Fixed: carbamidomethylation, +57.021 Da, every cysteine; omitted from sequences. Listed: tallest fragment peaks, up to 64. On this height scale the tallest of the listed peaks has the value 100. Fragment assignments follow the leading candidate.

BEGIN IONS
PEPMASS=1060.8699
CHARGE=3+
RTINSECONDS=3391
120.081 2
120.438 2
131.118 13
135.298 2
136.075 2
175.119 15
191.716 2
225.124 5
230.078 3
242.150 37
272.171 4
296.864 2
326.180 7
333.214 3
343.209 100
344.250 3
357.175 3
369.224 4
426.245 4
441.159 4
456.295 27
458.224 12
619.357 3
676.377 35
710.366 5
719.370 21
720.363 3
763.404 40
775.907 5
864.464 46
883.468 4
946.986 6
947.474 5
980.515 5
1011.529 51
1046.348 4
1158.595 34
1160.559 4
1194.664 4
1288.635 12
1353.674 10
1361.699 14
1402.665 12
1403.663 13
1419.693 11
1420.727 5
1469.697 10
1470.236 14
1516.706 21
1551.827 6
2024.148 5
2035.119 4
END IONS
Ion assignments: 120.08 -> immonium F, 136.08 -> immonium Y, 175.12 -> y1+, 225.12 -> b2-NH3+, 230.08 -> internal-ND, 242.15 -> b2+, 326.18 -> y3-NH3+, 343.21 -> y3+, 357.18 -> internal-INE, 426.25 -> internal-PTAR, 456.30 -> y4+, 458.22 -> b4+, 619.36 -> y5+, 676.38 -> y6+, 710.37 -> b13-H2O++, 719.37 -> b13++, 763.40 -> y7+, 775.91 -> b14++, 864.46 -> y8+, 883.47 -> b8+, 946.99 -> b17++, 980.52 -> b9+, 1011.53 -> y9+, 1158.60 -> y10+, 1361.70 -> y24++, 1402.67 -> y12+, 1403.66 -> y12+ iso1, 1516.71 -> y13+
Peptide: LQTDPTARPTINELLNDEFFTSGYIPAR selected as M+1, good, 85%; alternatively another sequence or form, speculative, 15%
PTMs: none
Calculated mass: 3178.5935 Da
Explained intensity: 80%
Cleavages seen: 18 of 27
Species: Homo sapiens
Measured neutral mass: 3179.588 Da (M+1 peak)
Order not shown by the fragments: L1-Q2, T3-D4, P5-R8, T10-E13, P26-A27

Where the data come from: Taxon: Homo sapiens. The data were collected using HCD fragmentation.